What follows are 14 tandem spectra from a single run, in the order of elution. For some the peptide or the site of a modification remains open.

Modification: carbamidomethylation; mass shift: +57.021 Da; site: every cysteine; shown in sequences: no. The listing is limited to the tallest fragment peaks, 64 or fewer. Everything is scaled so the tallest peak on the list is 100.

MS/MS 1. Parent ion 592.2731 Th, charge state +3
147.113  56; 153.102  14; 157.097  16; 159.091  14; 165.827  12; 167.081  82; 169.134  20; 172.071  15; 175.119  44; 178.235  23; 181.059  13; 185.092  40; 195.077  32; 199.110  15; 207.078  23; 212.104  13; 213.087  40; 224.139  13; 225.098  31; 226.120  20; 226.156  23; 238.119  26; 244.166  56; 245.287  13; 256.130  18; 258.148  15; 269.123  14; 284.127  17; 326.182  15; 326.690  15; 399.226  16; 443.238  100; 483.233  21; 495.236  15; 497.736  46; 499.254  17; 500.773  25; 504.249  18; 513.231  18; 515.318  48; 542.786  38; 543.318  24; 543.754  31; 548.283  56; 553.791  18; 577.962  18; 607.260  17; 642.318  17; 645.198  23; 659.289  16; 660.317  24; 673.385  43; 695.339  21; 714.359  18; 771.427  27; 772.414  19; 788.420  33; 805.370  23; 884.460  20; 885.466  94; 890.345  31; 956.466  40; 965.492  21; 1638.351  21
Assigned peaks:
* 147.11 = y1
* 225.10 = b2
* 238.12 = ASP-18 internal
* 256.13 = ASP internal
* 443.24 = y9^2
* 515.32 = y5
* 548.28 = y11-17^2
* 645.20 = b6-18
* 673.39 = y7
* 788.42 = y8
* 885.47 = y9
* 890.35 = b8
Sequence: SHSS[Phospho]PSLNPDASPVTAK (0.55) / SHS[Phospho]SPSLNPDASPVTAK (0.20) / SHSSPS[Phospho]LNPDASPVTAK (0.10)
Localization is not certain.

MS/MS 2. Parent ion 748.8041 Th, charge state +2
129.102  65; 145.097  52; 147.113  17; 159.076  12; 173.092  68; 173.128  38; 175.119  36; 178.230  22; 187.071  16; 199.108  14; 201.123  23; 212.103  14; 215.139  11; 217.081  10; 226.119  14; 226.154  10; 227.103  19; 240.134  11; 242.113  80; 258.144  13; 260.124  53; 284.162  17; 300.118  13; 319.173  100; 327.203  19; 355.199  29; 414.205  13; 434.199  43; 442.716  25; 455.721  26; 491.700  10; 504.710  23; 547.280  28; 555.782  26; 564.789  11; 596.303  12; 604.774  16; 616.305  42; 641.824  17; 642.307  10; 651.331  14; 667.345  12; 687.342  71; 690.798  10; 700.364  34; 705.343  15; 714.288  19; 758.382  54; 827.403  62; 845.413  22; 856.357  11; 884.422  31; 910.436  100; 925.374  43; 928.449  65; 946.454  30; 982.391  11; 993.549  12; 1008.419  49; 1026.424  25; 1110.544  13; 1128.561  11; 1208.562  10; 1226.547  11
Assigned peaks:
* 145.10 = a2
* 159.08 = AS internal
* 173.09 = b2
* 173.13 = SL-28 internal
* 175.12 = y1
* 201.12 = SL internal
* 242.11 = b3-18
* 260.12 = b3
* 319.17 = y3
* 355.20 = b4-18
* 434.20 = y4
* 547.28 = y5
* 616.31 = y6-98
* 687.34 = y7-98
* 714.29 = y6
* 758.38 = y8-98
* 845.41 = y9-98
* 856.36 = y8
* 925.37 = y9-18
* 1026.42 = y10-98
* 1226.55 = y12-98
Sequence: TASLT[Phospho]SAAS[Phospho]IDGSR (0.55) / TASLTS[Phospho]AAS[Phospho]IDGSR (0.35) / TAS[Phospho]LTSAAS[Phospho]IDGSR (0.05)
Localization is not certain.

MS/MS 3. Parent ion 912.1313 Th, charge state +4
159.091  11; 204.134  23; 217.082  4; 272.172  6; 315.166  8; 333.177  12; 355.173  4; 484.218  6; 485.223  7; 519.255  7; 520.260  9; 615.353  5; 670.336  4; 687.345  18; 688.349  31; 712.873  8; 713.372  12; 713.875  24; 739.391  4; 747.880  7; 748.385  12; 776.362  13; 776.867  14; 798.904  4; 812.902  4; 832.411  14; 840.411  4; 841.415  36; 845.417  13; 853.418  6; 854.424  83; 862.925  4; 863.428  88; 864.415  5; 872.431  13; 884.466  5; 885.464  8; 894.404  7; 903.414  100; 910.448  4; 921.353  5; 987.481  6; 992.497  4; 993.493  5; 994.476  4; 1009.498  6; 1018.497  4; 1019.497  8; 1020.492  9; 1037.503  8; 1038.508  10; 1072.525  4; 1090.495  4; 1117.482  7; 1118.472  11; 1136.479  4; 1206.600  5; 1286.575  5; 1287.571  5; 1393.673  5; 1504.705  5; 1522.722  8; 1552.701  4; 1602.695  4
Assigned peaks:
* 217.08 = b2
* 272.17 = y2
* 615.35 = y6
* 776.36 = y14^2
* 776.87 = y14^2 13C
* 841.42 = y8-18
* 872.43 = y16-18^2
* 987.48 = y9
Sequence: TDSFSNTASS[Phospho]PDATS[Phospho]PTGPLPSDQHQEDSGKAPR (0.10) / TDS[Phospho]FSNTASSPDATS[Phospho]PTGPLPSDQHQEDSGKAPR (0.05) / TDSFS[Phospho]NTASSPDATS[Phospho]PTGPLPSDQHQEDSGKAPR (0.05)
Localization is not certain.

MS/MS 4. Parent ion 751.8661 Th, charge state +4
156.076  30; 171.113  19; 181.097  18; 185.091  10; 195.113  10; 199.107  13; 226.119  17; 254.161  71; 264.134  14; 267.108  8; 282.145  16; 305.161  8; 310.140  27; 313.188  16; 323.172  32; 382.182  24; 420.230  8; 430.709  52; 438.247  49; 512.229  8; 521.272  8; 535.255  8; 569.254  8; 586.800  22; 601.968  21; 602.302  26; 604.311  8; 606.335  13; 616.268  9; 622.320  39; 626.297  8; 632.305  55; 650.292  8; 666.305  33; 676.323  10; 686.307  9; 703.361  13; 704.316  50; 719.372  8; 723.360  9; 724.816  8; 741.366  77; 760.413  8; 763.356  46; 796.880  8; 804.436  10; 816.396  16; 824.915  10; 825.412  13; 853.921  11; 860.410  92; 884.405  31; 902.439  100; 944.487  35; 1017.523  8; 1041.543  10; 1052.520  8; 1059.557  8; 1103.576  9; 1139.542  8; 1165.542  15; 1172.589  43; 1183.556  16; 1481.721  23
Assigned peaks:
* 156.08 = y1
* 171.11 = PT-28 internal
* 181.10 = PT-18 internal
* 185.09 = PS internal
* 195.11 = PP internal
* 199.11 = PT internal
* 226.12 = PQ internal
* 254.16 = b2
* 267.11 = y2-17
* 310.14 = PPD internal
* 313.19 = PSK internal
* 323.17 = PPQ internal
* 382.18 = y7^2
* 430.71 = y8^2
* 438.25 = b4-98
* 512.23 = y4
* 535.26 = PQPPD internal
* 569.25 = y5
* 586.80 = y11^2
* 601.97 = y17^3
* 602.30 = y17^3 13C
* 606.34 = b6-98
* 622.32 = PTTPPQ internal
* 632.31 = PPQPPD internal
* 666.31 = y6
* 676.32 = a6
* 686.31 = b6-18
* 704.32 = b6
* 741.37 = y14^2
* 763.36 = y7
* 796.88 = y15-17^2
* 804.44 = b8-98
* 853.92 = y16^2
* 860.41 = y8
* 884.41 = b8-18
* 1172.59 = y11
* 1183.56 = b11-18
* 1481.72 = y14
Sequence: RPTT[Phospho]PAPTPTTPPQPPDPSKPPPGPMQH (0.70) / RPT[Phospho]TPAPTPTTPPQPPDPSKPPPGPMQH (0.30)
Localization is not certain.

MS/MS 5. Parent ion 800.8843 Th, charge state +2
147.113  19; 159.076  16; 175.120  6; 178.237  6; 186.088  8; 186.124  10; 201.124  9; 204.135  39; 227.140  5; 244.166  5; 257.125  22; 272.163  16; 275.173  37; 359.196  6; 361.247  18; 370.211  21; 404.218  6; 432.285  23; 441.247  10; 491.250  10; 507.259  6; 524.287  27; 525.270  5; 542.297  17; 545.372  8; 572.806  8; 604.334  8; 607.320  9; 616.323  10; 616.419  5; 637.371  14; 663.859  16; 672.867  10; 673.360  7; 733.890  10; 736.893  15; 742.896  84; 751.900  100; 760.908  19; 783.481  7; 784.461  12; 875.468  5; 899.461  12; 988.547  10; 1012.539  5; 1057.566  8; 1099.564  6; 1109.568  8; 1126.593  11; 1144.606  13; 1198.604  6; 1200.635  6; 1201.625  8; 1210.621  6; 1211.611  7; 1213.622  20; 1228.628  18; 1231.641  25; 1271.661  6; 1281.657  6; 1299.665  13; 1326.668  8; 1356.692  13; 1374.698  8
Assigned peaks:
* 147.11 = y1
* 159.08 = b2
* 186.12 = y2-18
* 201.12 = LS internal
* 204.14 = y2
* 244.17 = a3
* 272.16 = b3
* 275.17 = y3
* 359.20 = b4
* 404.22 = y4
* 491.25 = y5
* 572.81 = y11-98^2
* 604.33 = y6
* 616.32 = y12-98^2
* 672.87 = y13-98^2
* 751.90 = precursor-98^2
* 875.47 = y8
* 899.46 = b9-98
* 988.55 = y9
* 1012.54 = b10-98
* 1057.57 = y10-98
* 1099.56 = b11-98
* 1144.61 = y11-98
* 1228.63 = b12-98
* 1231.64 = y12-98
* 1299.67 = b13-98
* 1356.69 = b14-98
Sequence: SALSSS[Phospho]LRDLSEAGK (0.80) / SALSS[Phospho]SLRDLSEAGK (0.15)
Localization is not certain.

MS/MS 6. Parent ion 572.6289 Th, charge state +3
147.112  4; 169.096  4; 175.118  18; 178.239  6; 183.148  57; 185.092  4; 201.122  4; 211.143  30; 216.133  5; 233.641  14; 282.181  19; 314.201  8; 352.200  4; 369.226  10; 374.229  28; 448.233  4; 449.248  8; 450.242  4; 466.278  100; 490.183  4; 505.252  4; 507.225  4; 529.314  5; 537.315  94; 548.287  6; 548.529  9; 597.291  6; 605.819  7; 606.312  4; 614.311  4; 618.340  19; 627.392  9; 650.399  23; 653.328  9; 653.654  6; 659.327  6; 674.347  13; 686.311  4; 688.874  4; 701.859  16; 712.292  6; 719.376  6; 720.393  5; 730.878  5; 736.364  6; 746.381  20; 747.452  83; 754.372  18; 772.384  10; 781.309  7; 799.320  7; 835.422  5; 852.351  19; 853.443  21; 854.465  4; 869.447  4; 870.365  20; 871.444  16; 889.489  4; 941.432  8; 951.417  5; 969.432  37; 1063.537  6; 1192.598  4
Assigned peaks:
* 169.10 = AP internal
* 175.12 = y1
* 183.15 = PI-28 internal
* 211.14 = PI internal
* 233.64 = y4^2
* 282.18 = PIA internal
* 352.20 = y3-17
* 369.23 = y3
* 374.23 = y7^2
* 449.25 = y4-17
* 466.28 = y4
* 537.32 = y5
* 614.31 = b6-98
* 650.40 = y6
* 712.29 = b6
* 747.45 = y7
* 772.38 = b8-98
* 781.31 = b7-18
* 799.32 = b7
* 852.35 = b8-18
* 870.37 = b8
* 871.44 = b9-98
* 941.43 = a9
* 951.42 = b9-18
* 969.43 = b9
Sequence: KTSS[Phospho]LDSAVPIAPPPR (0.45) / KT[Phospho]SSLDSAVPIAPPPR (0.30) / KTS[Phospho]SLDSAVPIAPPPR (0.25)
Localization is not certain.

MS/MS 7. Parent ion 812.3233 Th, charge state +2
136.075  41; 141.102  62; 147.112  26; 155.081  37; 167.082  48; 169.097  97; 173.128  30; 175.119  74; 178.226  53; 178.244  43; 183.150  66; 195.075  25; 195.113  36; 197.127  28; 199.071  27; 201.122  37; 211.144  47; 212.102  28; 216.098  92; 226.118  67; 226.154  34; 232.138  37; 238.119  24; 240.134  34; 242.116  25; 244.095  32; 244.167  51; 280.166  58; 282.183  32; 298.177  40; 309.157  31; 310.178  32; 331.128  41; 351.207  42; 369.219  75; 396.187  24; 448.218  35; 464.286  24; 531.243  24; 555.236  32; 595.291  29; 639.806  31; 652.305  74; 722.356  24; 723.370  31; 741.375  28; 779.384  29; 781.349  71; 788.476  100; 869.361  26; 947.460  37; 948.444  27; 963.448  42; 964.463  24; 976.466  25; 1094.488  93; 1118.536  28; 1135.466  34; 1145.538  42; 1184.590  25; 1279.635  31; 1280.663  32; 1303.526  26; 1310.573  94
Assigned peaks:
* 175.12 = y1
* 199.07 = b2-17
* 216.10 = b2
* 232.14 = y2
* 448.22 = y4
* 595.29 = y5
* 652.31 = y6
* 781.35 = y7
* 963.45 = y9-98
* 1094.49 = y10-98
* 1310.57 = y12-98
Sequence: SQSEMS[Phospho]LEGFSEGR (0.99)

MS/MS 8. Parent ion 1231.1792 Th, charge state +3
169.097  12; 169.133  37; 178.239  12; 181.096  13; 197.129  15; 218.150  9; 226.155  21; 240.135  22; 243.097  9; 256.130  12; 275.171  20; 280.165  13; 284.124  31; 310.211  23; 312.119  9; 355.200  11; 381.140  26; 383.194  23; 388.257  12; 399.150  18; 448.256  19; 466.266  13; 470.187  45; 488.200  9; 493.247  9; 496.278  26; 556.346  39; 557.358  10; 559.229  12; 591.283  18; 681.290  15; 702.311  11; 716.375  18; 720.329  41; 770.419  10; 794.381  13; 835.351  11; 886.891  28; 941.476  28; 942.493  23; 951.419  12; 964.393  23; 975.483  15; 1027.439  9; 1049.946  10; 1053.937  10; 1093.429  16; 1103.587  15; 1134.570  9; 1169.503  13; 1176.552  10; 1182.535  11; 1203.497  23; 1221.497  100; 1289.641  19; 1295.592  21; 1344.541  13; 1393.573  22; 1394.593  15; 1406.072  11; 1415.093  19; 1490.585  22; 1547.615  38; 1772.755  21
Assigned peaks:
* 218.15 = y2
* 243.10 = b2
* 256.13 = PSA internal
* 275.17 = y3
* 312.12 = b3-18
* 388.26 = y4
* 399.15 = b4-18
* 470.19 = b5-18
* 488.20 = b5
* 556.35 = y6
* 559.23 = b6
* 591.28 = y14-98^2
* 716.38 = y7
* 941.48 = y10
* 1295.59 = y16-98
* 1393.57 = y16
Sequence: [Acetyl]-AESSAATQS[Phospho]PSVSSSSSGAEPSALGGGGGS[Phospho]PGACPALGAK (0.70) / [Acetyl]-AESSAATQSPS[Phospho]VSSSSSGAEPSALGGGGGS[Phospho]PGACPALGAK (0.05)
Localization is not certain.

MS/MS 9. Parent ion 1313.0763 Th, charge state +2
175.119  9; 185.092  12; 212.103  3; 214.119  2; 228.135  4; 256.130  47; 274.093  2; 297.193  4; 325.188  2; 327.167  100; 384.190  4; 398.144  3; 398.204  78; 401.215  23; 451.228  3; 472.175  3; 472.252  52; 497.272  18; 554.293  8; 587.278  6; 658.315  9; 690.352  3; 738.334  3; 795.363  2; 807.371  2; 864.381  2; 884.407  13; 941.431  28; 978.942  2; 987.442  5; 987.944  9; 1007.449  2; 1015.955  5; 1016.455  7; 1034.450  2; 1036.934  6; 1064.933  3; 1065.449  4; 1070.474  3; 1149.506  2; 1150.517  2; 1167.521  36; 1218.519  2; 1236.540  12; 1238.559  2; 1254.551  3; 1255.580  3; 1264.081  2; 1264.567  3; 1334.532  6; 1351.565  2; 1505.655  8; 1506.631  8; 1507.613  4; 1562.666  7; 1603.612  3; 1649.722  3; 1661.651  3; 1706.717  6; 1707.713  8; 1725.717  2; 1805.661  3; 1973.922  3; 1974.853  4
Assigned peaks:
* 175.12 = y1
* 185.09 = b2
* 212.10 = GPG internal
* 214.12 = AAA internal
* 228.14 = a3
* 256.13 = b3
* 325.19 = AVGP internal
* 327.17 = b4
* 384.19 = y3-17
* 398.20 = b5
* 401.22 = y3
* 472.25 = y4
* 497.27 = b6
* 554.29 = b7
* 587.28 = y5
* 658.32 = y6
* 690.35 = b9-18
* 884.41 = y8
* 941.43 = y9
* 987.44 = y21-98^2
* 987.94 = y21-98^2 13C
* 1015.96 = y22-98^2
* 1016.46 = y22-98^2 13C
* 1070.47 = y10
* 1167.52 = y11
* 1236.54 = y12-98
* 1264.08 = precursor-98^2
* 1334.53 = y12
* 1351.57 = y13-98
* 1505.66 = y15-98
* 1562.67 = y16-98
* 1706.72 = y18-98
* 1707.71 = y18-98 13C
Sequence: [Acetyl]-AAAAAVGPGLGSGPGDS[Phospho]PEGPEADAPER (0.99)

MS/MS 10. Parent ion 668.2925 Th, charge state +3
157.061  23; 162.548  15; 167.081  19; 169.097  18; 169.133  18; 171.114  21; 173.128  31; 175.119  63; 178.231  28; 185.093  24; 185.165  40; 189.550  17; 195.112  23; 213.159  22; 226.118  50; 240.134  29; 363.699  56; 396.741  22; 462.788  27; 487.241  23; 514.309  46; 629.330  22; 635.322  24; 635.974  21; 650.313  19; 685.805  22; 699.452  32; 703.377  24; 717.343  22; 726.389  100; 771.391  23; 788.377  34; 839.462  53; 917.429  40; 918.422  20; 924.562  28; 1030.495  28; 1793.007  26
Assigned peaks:
* 175.12 = y1
* 363.70 = y6^2
* 514.31 = y4
* 629.33 = y5
* 726.39 = y6
* 839.46 = y7
* 918.42 = y16^2
Sequence: S[Phospho]DSCSDFTAILPDKPNR (0.30) / SDS[Phospho]CSDFTAILPDKPNR (0.25) / SDSCS[Phospho]DFTAILPDKPNR (0.20) / SDSCSDFT[Phospho]AILPDKPNR (0.15)
Localization is not certain.

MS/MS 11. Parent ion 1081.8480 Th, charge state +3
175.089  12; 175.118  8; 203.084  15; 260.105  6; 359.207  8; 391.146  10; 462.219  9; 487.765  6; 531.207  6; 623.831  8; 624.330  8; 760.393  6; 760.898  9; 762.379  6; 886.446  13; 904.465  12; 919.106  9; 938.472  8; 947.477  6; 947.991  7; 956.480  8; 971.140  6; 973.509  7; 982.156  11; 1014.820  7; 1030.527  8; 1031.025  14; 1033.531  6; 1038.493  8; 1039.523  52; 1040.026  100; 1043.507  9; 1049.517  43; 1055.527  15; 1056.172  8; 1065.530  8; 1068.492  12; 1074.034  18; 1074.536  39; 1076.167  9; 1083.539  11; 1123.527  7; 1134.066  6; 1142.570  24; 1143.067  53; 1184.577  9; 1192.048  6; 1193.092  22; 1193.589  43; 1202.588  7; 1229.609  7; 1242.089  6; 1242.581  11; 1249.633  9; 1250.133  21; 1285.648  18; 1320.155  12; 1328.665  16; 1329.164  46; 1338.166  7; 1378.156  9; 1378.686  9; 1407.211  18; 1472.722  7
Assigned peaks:
* 175.09 = a2
* 175.12 = y1
* 203.08 = b2
* 260.11 = AMG internal
* 359.21 = y3
* 391.15 = b4
* 623.83 = y13^2
* 624.33 = y13^2 13C
* 760.39 = y16^2
* 760.90 = y16^2 13C
* 938.47 = y20-18^2
* 947.48 = y20^2
* 956.48 = y10-17
* 973.51 = y10
* 1030.53 = y22-18^2
* 1031.03 = y22-17^2
* 1039.52 = y22^2
* 1040.03 = y22^2 13C
* 1068.49 = b11-98
* 1074.03 = y23-98^2
* 1074.54 = y23-98^2 13C
* 1076.17 = precursor-17^3
* 1142.57 = y12-17
* 1193.09 = y25-98^2
* 1193.59 = y25-98^2 13C
* 1229.61 = y13-17
* 1242.09 = y25^2
* 1242.58 = y25^2 13C
* 1249.63 = y26-98^2
* 1250.13 = y26-98^2 13C
* 1328.67 = y14-17
Sequence: MAMGVSALTHS[Phospho]PSSSSISSVSSVASSVGGRPSR (0.85)

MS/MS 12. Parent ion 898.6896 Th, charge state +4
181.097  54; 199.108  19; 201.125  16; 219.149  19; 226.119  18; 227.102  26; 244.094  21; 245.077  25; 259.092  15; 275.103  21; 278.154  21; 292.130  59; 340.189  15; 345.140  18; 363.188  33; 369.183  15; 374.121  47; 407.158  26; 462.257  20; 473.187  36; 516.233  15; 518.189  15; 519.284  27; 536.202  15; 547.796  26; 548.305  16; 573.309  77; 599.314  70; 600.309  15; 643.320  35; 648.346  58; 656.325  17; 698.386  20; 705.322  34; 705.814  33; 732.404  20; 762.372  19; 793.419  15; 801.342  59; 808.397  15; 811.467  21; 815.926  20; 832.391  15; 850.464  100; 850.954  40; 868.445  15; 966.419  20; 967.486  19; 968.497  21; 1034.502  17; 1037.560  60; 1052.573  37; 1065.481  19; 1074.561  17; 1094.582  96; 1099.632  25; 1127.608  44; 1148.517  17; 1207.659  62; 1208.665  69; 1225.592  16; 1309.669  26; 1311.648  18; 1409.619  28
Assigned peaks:
* 275.10 = b2-17
* 292.13 = b2
* 340.19 = PEL internal
* 345.14 = TNE internal
* 363.19 = y3
* 374.12 = DEE internal
* 407.16 = b3
* 462.26 = y4
* 473.19 = DEEV internal
* 518.19 = b4-18
* 519.28 = y9^2
* 536.20 = b4
* 547.80 = y10^2
* 599.31 = y5
* 698.39 = y6
* 811.47 = y7
* 1037.56 = y9
* 1094.58 = y10
* 1207.66 = y11
* 1208.67 = y11 13C
Sequence: YQDEEVLPPEHIS[Phospho]PQVTNEVLGPELVHVSEK (0.80) / YQDEEVLPPEHISPQVT[Phospho]NEVLGPELVHVSEK (0.10)
Localization is not certain.

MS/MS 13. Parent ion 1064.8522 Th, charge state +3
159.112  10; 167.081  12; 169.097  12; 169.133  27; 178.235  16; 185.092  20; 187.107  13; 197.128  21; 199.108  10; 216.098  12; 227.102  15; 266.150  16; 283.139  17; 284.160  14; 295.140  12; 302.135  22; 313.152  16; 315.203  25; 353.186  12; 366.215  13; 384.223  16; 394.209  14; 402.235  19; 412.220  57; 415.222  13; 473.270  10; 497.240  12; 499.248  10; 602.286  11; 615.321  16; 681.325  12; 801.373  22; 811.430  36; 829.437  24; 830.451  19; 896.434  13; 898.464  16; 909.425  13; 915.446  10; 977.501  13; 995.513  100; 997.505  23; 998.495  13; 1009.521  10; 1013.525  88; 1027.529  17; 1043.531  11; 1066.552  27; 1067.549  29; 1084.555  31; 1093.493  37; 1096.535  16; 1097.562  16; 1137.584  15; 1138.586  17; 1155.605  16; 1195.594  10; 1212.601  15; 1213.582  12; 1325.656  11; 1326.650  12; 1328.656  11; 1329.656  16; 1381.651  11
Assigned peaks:
* 216.10 = b3
* 266.15 = SPV-18 internal
* 284.16 = SPV internal
* 295.14 = b4-18
* 302.14 = SVD internal
* 313.15 = b4
* 315.20 = y3
* 384.22 = y4-18
* 394.21 = b5-18
* 402.24 = y4
* 412.22 = b5
* 415.22 = LSVD internal
* 473.27 = y5
* 811.43 = y9-98
* 898.46 = y10-98
* 995.51 = y11-98
* 1066.55 = y12-98
* 1067.55 = y12-98 13C
* 1093.49 = y11
* 1097.56 = b12
* 1137.58 = y13-98
* 1138.59 = y13-98 13C
* 1325.66 = b14
* 1326.65 = b14 13C
Sequence: GASPVPESSLTADLLSVDAFAAPSPAS[Phospho]TASPAK (0.40) / GASPVPESSLTADLLSVDAFAAPS[Phospho]PASTASPAK (0.30) / GASPVPESSLTADLLSVDAFAAPSPAST[Phospho]ASPAK (0.20)
Localization is not certain.

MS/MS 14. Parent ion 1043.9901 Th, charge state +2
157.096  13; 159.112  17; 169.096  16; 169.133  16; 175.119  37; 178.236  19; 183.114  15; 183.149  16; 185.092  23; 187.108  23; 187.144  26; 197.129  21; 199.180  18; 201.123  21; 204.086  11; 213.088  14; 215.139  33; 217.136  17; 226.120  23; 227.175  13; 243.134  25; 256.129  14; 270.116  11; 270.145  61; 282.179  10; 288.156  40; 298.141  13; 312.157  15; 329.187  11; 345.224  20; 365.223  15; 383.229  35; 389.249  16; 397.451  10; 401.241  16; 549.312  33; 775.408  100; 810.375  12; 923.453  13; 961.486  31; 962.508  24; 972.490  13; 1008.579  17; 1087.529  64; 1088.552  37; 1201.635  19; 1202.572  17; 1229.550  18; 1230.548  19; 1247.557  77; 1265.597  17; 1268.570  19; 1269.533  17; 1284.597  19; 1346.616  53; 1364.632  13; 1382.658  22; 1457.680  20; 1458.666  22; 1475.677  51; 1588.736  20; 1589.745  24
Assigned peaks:
* 159.11 = a2
* 169.10 = b2-18
* 175.12 = y1
* 183.11 = VT-18 internal
* 187.11 = b2
* 187.14 = TL-28 internal
* 197.13 = TL-18 internal
* 199.18 = LL-28 internal
* 201.12 = VT internal
* 215.14 = TL internal
* 227.18 = LL internal
* 243.13 = LE internal
* 270.15 = b3-18
* 288.16 = b3
* 345.22 = y3
* 383.23 = b4-18
* 401.24 = b4
* 549.31 = y5
* 775.41 = y7
* 961.49 = y8
* 1087.53 = y10-98
* 1247.56 = y11-98
* 1346.62 = y12-98
* 1475.68 = y13-98
* 1588.74 = y14-98
* 1589.75 = y14-98 13C
Sequence: SVTLLEVCGS[Phospho]WPEGFGLR (0.99)

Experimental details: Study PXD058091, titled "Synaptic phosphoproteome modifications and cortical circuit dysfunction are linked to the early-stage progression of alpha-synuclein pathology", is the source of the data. Material from Mus musculus was analysed. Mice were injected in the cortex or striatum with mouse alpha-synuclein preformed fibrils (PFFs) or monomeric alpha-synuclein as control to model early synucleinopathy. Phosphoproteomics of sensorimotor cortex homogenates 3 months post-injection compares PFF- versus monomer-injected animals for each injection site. Protein cleavage by trypsin. Instrument = Orbitrap Fusion Lumos; fragmentation = HCD.